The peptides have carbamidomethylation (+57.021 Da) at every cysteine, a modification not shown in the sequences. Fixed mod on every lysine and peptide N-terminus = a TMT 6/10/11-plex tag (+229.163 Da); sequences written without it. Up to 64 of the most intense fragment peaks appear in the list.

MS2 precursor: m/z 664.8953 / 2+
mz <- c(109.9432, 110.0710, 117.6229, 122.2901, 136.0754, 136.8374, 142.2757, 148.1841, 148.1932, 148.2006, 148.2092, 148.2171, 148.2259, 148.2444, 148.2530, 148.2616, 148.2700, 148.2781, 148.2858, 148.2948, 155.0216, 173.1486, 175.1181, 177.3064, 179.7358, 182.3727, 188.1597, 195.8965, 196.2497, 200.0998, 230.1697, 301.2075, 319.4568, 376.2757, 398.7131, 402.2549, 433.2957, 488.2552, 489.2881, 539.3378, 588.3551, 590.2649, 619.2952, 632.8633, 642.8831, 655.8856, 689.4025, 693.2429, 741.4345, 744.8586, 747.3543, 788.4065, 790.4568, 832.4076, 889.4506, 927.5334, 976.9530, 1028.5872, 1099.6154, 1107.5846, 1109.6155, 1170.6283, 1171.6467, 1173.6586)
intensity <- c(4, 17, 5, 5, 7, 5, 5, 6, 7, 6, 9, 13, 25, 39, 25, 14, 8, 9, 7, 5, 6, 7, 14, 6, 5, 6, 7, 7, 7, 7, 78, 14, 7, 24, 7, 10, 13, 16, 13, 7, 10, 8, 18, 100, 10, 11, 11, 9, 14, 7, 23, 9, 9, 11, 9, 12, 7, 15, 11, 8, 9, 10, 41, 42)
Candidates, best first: {"ATSVTTYK": 0.99}
Modified residues: only the fixed ones | Chemical formula: C54[13C]8H103N11[15N]2O18 | Order not fixed by the main ion series: none
Identified fragments:
* 376.2757 = y1
* 539.3378 = y2
* 741.4345 = y4
* 927.5334 = y6
* 1028.5872 = y7
* 301.2075 = b1
* 402.2549 = b2
* 489.2881 = b3
* 588.3551 = b4
* 689.4025 = b5
* 790.4568 = b6
* 655.8856 = precursor-H2O²⁺
* 136.0754 = imm Y
* 230.1697 = intact tag

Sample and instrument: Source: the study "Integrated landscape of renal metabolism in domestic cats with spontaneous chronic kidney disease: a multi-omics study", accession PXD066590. This sample is of Felis catus origin. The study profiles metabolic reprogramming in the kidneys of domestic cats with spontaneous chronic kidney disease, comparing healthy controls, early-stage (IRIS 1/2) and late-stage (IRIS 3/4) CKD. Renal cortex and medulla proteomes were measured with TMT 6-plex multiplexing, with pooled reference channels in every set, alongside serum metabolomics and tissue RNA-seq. Sample details: material: kidney cortex. Proteins were subjected to digestion with trypsin. Recorded on Orbitrap Fusion Lumos.